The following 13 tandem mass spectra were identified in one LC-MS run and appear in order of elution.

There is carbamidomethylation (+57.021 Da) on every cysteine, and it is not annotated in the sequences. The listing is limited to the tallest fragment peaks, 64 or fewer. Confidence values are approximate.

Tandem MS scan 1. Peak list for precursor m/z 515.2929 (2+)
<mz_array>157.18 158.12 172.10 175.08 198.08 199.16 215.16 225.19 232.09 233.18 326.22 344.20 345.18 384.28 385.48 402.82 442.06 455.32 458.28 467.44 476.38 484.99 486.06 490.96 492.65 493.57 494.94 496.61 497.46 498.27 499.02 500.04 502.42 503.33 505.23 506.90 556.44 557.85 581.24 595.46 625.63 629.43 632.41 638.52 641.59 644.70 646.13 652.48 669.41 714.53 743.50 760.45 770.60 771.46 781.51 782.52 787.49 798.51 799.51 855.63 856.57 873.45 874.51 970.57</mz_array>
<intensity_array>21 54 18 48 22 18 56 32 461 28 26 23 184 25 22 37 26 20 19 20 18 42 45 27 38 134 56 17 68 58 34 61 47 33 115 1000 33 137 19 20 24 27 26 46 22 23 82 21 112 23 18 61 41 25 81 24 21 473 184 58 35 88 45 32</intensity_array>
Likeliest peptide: RINATIEGR (confident)
Explained intensity: 40%; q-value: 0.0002; From protein: Uncharacterized protein (Tb08.28A12.190, Q57WL3); Protein positions: 817-825; Order taken from the database: none
Peak annotations: 157.18 (y1-H2O); 158.12 (y1-NH3); 175.08 (y1); 215.16 (y2-NH3); 232.09 (y2); 344.20 (y3-NH3); 384.28 (b3); 455.32 (b4); 556.44 (b5); 646.13 (y6); 652.48 (b6-NH3); 669.41 (b6); 760.45 (y7); 781.51 (b7-NH3); 782.52 (b7-NH3 isotope); 798.51 (b7); 799.51 (b7 isotope); 873.45 (y8); 874.51 (y8 isotope)

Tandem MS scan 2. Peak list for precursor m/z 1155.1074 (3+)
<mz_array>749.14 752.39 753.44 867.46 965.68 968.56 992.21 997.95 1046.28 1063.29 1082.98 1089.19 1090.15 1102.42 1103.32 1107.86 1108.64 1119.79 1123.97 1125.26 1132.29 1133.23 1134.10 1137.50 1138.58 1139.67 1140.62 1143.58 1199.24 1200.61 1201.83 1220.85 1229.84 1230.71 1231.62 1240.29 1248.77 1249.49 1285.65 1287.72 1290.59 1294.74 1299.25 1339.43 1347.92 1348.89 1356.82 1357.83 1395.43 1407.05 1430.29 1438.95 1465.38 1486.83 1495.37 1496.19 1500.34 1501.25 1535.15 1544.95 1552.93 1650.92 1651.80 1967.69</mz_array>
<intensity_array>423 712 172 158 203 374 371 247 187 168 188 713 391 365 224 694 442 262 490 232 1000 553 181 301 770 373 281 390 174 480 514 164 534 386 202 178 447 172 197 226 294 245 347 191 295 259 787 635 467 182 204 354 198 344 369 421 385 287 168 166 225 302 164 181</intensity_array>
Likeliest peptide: AAGCDNSSNEGHSSCSCADRSDAVTDTGECSAK (fairly confident)
Explained intensity: 43%; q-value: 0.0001; From protein: Uncharacterized protein (Tb08.30K1.710, Q57TT3); Protein positions: 457-489; Order taken from the database: G3-C4, N6-E10, S14-C15, S16-D19, R20-D22, G28-E29, C30-K33
Peak annotations: 749.14 (y14++); 752.39 (y7); 753.44 (y7 isotope); 867.46 (y8); 965.68 (y18++); 968.56 (y9); 1046.28 (b11-NH3); 1063.29 (b11); 1082.98 (b31+++ or y30-H2O+++); 1089.19 (y20++); 1107.86 (y31+++); 1138.58 (y11); 1139.67 (y11 isotope); 1199.24 (b23++); 1200.61 (b12); 1229.84 (y23++); 1248.77 (b24++); 1287.72 (b13); 1299.25 (b25++); 1356.82 (b26++); 1407.05 (b27++); 1495.37 (y28++); 1500.34 (b29++); 1552.93 (y29++); 1967.69 (b19)

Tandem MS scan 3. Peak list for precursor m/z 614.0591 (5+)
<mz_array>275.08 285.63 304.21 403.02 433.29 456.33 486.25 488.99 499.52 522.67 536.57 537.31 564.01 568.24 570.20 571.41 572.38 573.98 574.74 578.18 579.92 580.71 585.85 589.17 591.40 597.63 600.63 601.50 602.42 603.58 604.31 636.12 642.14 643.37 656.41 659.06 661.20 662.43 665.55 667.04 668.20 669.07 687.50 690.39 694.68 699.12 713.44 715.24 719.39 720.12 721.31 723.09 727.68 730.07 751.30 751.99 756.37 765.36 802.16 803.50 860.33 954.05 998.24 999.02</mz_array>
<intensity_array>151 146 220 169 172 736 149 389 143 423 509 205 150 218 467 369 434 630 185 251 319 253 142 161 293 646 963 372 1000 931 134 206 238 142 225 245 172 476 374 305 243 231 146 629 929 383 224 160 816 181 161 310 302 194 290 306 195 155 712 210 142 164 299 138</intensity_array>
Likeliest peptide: CNQEEIHSAEHETGDEGATSQSVHEER (confident)
Explained intensity: 33%; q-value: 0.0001; From protein: Uncharacterized protein (Tb10.6k15.1050, Q38A40); Protein positions: 306-332; Order taken from the database: C1-N2, I6-H7, A9-H11, D15-G17, A18-T19, S20-Q21, S22-V23, E26-R27
Peak annotations: 275.08 (b2); 285.63 (y4++); 304.21 (y2); 403.02 (b3); 433.29 (y3); 456.33 (b7++); 486.25 (y8++); 522.67 (b13+++); 570.20 (y4); 578.18 (y16+++); 642.14 (b17+++); 661.20 (b5); 665.55 (y12++ or b18+++); 690.39 (y19+++); 719.39 (y20+++); 723.09 (y13++); 751.30 (y14++); 756.37 (y6); 802.16 (y15++); 998.24 (b18++ or b8)

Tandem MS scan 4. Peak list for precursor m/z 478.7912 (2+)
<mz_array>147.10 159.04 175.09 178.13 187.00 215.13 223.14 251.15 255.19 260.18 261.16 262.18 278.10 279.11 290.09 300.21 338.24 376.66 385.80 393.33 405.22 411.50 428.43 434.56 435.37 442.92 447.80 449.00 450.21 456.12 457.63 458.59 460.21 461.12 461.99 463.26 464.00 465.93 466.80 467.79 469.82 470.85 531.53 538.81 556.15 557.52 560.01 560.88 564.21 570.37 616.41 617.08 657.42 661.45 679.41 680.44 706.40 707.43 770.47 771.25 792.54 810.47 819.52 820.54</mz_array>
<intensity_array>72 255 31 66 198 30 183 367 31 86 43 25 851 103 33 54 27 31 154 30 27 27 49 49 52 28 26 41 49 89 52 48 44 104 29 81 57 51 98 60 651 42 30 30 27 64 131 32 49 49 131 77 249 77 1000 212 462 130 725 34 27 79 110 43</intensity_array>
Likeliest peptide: SVLSNPVLK (confident)
Explained intensity: 47%; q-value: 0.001; From protein: Uncharacterized protein (Tb07.28B13.610, Q57WG1); Protein positions: 153-161; Order taken from the database: S1-V2, N5-V7
Peak annotations: 147.10 (y1); 159.04 (a2); 187.00 (b2); 260.18 (y2); 300.21 (b3); 385.80 (y7++); 469.82 (precursor-H2O++); 570.37 (y5); 657.42 (y6); 679.41 (b7-H2O); 680.44 (b7-H2O isotope); 770.47 (y7); 792.54 (b8-H2O); 810.47 (b8)

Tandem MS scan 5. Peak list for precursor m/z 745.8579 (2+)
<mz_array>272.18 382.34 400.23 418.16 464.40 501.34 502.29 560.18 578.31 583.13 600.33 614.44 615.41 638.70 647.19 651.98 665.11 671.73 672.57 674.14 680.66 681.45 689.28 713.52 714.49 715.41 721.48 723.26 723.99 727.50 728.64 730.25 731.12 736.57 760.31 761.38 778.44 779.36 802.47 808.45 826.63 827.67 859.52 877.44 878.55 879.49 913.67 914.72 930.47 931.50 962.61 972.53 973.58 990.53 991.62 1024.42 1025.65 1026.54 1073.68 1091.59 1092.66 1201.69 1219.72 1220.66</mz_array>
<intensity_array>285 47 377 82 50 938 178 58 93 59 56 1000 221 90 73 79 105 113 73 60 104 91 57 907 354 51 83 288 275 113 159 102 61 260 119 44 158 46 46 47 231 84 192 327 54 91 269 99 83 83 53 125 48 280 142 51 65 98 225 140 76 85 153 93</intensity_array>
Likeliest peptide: GMGGDCSIVITQPR (confident)
Explained intensity: 73%; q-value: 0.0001; From protein: RNA editing associated helicase 2 (REH2, Q581T1); Protein positions: 1383-1396; Order taken from the database: G1-M2, G3-D5, P13-R14
Peak annotations: 272.18 (y2); 382.34 (y3-H2O); 400.23 (y3 or b5-H2O); 418.16 (b5); 501.34 (y4); 502.29 (y4 isotope); 560.18 (b6-H2O); 578.31 (b6); 614.44 (y5); 615.41 (y5 isotope); 647.19 (b7-H2O); 651.98 (y12++); 713.52 (y6); 714.49 (y6 isotope); 760.31 (b8-H2O); 778.44 (b8); 779.36 (b8 isotope); 826.63 (y7); 827.67 (y7 isotope); 859.52 (b9-H2O); 877.44 (b9); 878.55 (b9 isotope); 913.67 (y8); 914.72 (y8 isotope); 962.61 (a10); 972.53 (b10-H2O); 973.58 (b10-H2O isotope); 990.53 (b10); 991.62 (b10 isotope); 1073.68 (y9); 1091.59 (b11); 1092.66 (b11 isotope); 1201.69 (b12-H2O); 1219.72 (b12); 1220.66 (b12 isotope)

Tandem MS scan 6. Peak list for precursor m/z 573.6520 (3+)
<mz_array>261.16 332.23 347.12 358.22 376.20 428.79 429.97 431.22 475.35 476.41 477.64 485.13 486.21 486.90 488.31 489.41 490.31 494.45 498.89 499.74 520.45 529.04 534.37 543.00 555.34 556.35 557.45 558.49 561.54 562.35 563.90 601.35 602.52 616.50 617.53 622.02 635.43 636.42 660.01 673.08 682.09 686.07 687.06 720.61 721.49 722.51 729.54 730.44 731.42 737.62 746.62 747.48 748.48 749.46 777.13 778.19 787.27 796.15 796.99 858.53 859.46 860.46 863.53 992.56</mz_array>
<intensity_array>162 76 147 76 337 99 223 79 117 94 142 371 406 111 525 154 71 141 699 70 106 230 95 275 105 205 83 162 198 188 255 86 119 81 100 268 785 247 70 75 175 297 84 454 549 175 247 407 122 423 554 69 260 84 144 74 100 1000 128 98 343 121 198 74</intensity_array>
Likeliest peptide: KVEEKLEDIFGVNAK (fairly confident)
Explained intensity: 37%; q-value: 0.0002; From protein: Methyltransferase (Tb11.02.2710, Q385R2); Protein positions: 955-969; Order taken from the database: K5-L6, N13-K15
Peak annotations: 332.23 (y3); 428.79 (b7++); 431.22 (y4); 486.21 (b4 or b8++); 488.31 (y5); 489.41 (y5 isotope); 543.00 (b9++); 616.50 (b10++); 617.53 (y11++); 635.43 (y6); 636.42 (y6 isotope); 673.08 (y12-H2O++); 682.09 (y12++); 746.62 (y13++); 748.48 (y7); 749.46 (y7 isotope); 796.15 (y14++); 863.53 (y8); 992.56 (y9)

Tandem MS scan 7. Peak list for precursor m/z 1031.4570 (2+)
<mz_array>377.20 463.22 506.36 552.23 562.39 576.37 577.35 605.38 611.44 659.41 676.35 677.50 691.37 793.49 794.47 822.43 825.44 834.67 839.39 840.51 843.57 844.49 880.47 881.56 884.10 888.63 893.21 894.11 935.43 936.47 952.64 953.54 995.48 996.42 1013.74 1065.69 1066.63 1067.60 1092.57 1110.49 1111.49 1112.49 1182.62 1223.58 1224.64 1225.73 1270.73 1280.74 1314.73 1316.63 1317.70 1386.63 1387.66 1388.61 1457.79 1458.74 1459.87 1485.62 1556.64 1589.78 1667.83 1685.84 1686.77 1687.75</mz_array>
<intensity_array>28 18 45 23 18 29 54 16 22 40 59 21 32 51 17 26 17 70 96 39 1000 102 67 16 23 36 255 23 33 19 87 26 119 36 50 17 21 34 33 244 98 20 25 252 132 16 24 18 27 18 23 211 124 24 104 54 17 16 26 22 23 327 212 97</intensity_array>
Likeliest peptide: YNVPMAYIDDSSEASNASK (confident)
Explained intensity: 82%; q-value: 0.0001; From protein: PROP1-like PPR domain-containing protein (TB927.1.2990, Q4GYS4); Protein positions: 173-191; Order taken from the database: Y1-N2, P4-M5, S12-E13, S15-K19
Peak annotations: 377.20 (b3); 506.36 (y5); 605.38 (b5); 659.41 (b6-NH3); 676.35 (b6); 677.50 (b6 isotope); 793.49 (y8); 794.47 (y8 isotope); 822.43 (b7-NH3); 839.39 (b7); 840.51 (b7 isotope); 843.57 (y16++); 880.47 (y9); 881.56 (y9 isotope); 893.21 (y17++); 935.43 (b8-NH3); 936.47 (b8-NH3 isotope); 952.64 (b8); 953.54 (b8 isotope); 995.48 (y10); 996.42 (y10 isotope); 1067.60 (b9); 1092.57 (y11-H2O); 1110.49 (y11); 1111.49 (y11 isotope); 1182.62 (b10); 1223.58 (y12); 1224.64 (y12 isotope); 1386.63 (y13); 1387.66 (y13 isotope); 1457.79 (y14); 1458.74 (y14 isotope); 1485.62 (b13); 1556.64 (b14); 1667.83 (y16-H2O); 1685.84 (y16); 1686.77 (y16 isotope)

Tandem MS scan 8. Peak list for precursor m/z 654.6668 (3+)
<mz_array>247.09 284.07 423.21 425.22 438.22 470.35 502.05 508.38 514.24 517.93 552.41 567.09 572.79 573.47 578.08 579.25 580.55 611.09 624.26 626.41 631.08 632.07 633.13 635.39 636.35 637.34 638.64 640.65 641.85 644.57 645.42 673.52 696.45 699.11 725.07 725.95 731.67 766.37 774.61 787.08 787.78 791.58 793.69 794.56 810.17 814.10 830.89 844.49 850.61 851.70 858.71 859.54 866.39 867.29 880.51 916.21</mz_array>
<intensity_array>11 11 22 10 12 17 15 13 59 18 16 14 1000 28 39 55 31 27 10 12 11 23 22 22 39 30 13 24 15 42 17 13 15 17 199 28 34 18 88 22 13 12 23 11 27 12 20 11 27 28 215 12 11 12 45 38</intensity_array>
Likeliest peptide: MDPAVGQFLGGDASATLRR (fairly confident)
Explained intensity: 62%; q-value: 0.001; From protein: G domain-containing protein (Tb08.26A17.870, Q57XB3); Protein positions: 72-90; Order taken from the database: A4-V5, G6-R19
Peak annotations: 514.24 (b5); 572.79 (y17+++); 725.07 (y14++); 774.61 (y15++ or y7); 810.17 (y16++); 858.71 (y17++); 916.21 (y18++)

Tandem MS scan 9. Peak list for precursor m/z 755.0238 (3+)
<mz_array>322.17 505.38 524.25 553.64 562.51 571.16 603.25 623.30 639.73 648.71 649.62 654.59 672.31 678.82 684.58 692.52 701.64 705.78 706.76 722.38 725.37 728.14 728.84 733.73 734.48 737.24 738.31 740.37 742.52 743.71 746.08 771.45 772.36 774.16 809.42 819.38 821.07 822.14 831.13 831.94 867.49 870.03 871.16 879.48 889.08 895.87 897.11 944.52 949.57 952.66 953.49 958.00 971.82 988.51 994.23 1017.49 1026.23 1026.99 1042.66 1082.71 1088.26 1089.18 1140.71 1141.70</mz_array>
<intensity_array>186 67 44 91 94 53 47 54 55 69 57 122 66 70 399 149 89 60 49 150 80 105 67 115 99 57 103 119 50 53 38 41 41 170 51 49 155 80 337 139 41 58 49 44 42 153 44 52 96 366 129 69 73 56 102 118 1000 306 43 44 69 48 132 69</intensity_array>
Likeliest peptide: VIM(ox)NENYSRPSFWVSDFR (confident)
Explained intensity: 54%; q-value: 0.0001; From protein: Uncharacterized protein (Tb11.01.0500, Q384L5); Protein positions: 44-61; Order taken from the database: S8-R9, P10-S11, S15-D16, F17-R18
Peak annotations: 322.17 (y2); 524.25 (y4); 562.51 (b9++); 603.25 (b5); 623.30 (y5); 654.59 (b11++); 684.58 (y16+++); 692.52 (y11++); 722.38 (y17+++); 728.14 (b12++); 774.16 (y12++); 809.42 (y6); 821.07 (b13++); 831.13 (y13++); 895.87 (y14++); 952.66 (y15++); 1026.23 (y16++); 1082.71 (y17++); 1140.71 (y9); 1141.70 (y9 isotope)

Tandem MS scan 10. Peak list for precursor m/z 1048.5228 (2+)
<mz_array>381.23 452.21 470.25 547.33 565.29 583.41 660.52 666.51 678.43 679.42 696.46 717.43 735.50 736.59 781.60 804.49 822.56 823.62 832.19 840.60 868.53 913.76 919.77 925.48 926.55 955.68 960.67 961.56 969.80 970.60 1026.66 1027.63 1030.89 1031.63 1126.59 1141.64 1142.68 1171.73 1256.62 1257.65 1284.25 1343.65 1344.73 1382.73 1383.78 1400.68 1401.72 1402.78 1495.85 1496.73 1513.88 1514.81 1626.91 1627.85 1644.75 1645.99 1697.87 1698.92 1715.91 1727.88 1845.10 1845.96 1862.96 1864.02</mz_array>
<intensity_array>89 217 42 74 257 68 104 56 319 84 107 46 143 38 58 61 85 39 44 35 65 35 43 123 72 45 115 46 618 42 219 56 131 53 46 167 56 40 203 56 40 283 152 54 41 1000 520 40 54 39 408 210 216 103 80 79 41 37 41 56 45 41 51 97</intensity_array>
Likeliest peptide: GTPLTILGSDDTGSDTIAFSK (confident)
Explained intensity: 87%; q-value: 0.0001; From protein: Kinetoplast polyadenylation/uridylation factor 2 (Tb11.01.5980, Q381Z9); Protein positions: 508-528; Order taken from the database: G1-T2, P3-L4, T16-I17, S20-K21
Peak annotations: 381.23 (y3); 452.21 (y4 or b5-H2O); 470.25 (b5); 547.33 (y5-H2O); 565.29 (y5 or b6-H2O); 583.41 (b6); 666.51 (y6); 678.43 (b7-H2O); 679.42 (b7-H2O isotope); 696.46 (b7); 735.50 (b8-H2O); 736.59 (b8-H2O isotope); 781.60 (y7); 822.56 (b9-H2O); 823.62 (b9-H2O isotope); 840.60 (b9); 868.53 (y8); 925.48 (y9); 926.55 (y9 isotope); 955.68 (b10); 960.67 (y19-H2O++); 969.80 (y19++); 1026.66 (y10); 1027.63 (y10 isotope); 1141.64 (y11); 1142.68 (y11 isotope); 1171.73 (b12); 1256.62 (y12); 1257.65 (y12 isotope); 1343.65 (y13); 1344.73 (y13 isotope); 1382.73 (y14-H2O); 1383.78 (y14-H2O isotope); 1400.68 (y14); 1401.72 (y14 isotope); 1495.85 (y15-H2O); 1513.88 (y15); 1514.81 (y15 isotope); 1626.91 (y16); 1627.85 (y16 isotope); 1644.75 (b17); 1697.87 (b18-H2O); 1698.92 (b18-H2O isotope); 1715.91 (b18); 1727.88 (y17); 1862.96 (b19)

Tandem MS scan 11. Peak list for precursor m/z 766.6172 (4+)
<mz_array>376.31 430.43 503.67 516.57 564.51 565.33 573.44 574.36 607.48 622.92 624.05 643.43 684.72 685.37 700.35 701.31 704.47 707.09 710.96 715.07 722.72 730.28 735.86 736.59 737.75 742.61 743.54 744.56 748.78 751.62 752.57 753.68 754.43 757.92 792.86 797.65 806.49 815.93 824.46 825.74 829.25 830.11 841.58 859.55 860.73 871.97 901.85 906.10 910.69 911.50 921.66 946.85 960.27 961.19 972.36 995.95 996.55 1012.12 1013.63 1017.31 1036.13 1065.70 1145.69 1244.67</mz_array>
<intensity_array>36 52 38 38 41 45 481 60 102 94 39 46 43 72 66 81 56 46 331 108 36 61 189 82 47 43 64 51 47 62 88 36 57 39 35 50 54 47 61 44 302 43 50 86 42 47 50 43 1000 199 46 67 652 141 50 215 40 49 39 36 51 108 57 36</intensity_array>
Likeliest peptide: NPQYSLGVSQAVYDAADASLFDPENVHR (fairly confident)
Explained intensity: 55%; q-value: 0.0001; From protein: Kinteoplast poly(A) polymerase complex 1 subunit (Tb11.01.7510, Q381K1); Protein positions: 161-188; Order taken from the database: N1-V8, S9-Q10, D14-A15, A16-L20, F21-D22, P23-R28
Peak annotations: 573.44 (b5-NH3 or b11++); 607.48 (y10++ or y16+++); 622.92 (b12++); 735.86 (y20+++ or y13++); 742.61 (b7-H2O); 743.54 (b7-NH3); 751.62 (y6); 797.65 (b15++); 829.25 (y15++); 841.58 (b8-H2O); 859.55 (b8); 860.73 (b8 isotope); 910.69 (y16++); 960.27 (y17++); 995.95 (y18++); 1013.63 (y8); 1145.69 (b11); 1244.67 (b12)

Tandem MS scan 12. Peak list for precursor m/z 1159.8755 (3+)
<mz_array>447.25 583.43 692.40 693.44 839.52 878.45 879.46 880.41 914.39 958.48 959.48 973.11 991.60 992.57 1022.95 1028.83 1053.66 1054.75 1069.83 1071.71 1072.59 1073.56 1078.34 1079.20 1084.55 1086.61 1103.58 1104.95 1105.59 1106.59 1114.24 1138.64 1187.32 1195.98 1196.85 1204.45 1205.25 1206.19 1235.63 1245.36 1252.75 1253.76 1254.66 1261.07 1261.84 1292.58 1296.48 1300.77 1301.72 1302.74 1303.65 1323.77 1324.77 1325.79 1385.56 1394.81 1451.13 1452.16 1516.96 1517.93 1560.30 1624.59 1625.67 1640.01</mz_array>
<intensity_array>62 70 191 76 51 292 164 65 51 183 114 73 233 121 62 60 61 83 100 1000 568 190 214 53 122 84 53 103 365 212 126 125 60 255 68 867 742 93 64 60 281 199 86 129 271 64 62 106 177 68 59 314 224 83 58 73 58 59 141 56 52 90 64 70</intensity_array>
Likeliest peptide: KGELDENTALPQNQDWSEVAFNLWNMSQGR (fairly confident)
Explained intensity: 60%; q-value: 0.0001; From protein: Uncharacterized protein (Tb10.70.5900, Q38C50); Protein positions: 420-449; Order taken from the database: K1-T8, P11-E18, N25-M26, S27-R30
Peak annotations: 447.25 (y4); 692.40 (y6); 693.44 (y6 isotope); 878.45 (y7); 879.46 (y7 isotope); 958.48 (b9); 959.48 (b9 isotope); 991.60 (y8); 992.57 (y8 isotope); 1028.83 (b18++); 1053.66 (b10-H2O); 1071.71 (b10); 1072.59 (b10 isotope); 1078.34 (b19++); 1105.59 (y9); 1106.59 (y9 isotope); 1187.32 (b21++); 1204.45 (y20++); 1252.75 (y10); 1253.76 (y10 isotope); 1261.07 (y21++); 1296.48 (y22++); 1300.77 (b23++); 1323.77 (y11); 1324.77 (y11 isotope); 1394.81 (y24-H2O++)

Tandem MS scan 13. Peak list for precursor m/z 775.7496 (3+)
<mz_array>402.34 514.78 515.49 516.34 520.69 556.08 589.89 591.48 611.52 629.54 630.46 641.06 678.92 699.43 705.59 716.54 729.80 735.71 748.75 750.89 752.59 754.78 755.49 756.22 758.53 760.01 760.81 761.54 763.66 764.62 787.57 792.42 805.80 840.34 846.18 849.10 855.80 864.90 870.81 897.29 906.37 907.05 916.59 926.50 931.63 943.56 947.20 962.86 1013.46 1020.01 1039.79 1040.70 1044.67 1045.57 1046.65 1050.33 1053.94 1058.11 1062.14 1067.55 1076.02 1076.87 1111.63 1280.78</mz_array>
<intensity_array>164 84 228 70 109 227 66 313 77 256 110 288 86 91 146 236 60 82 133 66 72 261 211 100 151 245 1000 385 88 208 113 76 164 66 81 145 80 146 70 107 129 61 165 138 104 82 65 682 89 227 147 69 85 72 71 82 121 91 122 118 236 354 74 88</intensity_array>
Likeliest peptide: RGWNVEALIAAVEEASNLNLR (confident)
Explained intensity: 41%; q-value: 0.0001; From protein: Uncharacterized protein (Tb06.4M18.770, Q584S1); Protein positions: 517-537; Order taken from the database: R1-E6, A7-L8, N19-R21
Peak annotations: 402.34 (y3); 515.49 (y4); 516.34 (y4 isotope); 520.69 (b9++); 556.08 (b10++); 591.48 (b11++); 611.52 (y5-H2O); 629.54 (y5); 630.46 (y5 isotope); 641.06 (b12++); 705.59 (b13++); 716.54 (y6); 787.57 (y7); 792.42 (y15++); 805.80 (b15++); 849.10 (b16++); 906.37 (b17++ or y17++); 916.59 (y8); 926.50 (b8); 962.86 (b18++); 1039.79 (b9); 1040.70 (b9 isotope); 1280.78 (b12)

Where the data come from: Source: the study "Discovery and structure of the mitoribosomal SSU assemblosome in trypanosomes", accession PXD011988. This sample is of Trypanosoma brucei brucei TREU927 origin. Conditions of this sample: strain: TREU927; material: affinity-purified mitoribosomal small subunit assembly intermediate. Digestion of the proteins employed trypsin. Spectra from LTQ Orbitrap Elite. Fragment tolerance: 0.5 m/z.